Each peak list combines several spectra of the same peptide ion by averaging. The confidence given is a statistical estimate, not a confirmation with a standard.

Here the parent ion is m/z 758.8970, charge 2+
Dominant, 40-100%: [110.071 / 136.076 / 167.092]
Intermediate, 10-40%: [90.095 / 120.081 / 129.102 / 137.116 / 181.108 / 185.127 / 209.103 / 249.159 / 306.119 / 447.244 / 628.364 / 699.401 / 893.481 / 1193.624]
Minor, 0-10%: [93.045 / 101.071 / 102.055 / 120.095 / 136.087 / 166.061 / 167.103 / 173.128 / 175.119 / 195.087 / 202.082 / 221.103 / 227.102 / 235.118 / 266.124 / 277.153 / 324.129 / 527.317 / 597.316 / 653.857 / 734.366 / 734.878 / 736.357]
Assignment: YLGGSVH(cam)ATAGTLR(cam)
Reliability: tentative
Annotation: 110.071 [immonium H]; 136.076 [immonium Y]; 202.082 [int GGS]; 249.159 [a2]; 277.153 [b2]

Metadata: The origin of the sample is Escherichia coli. Fragmentation used: HCD.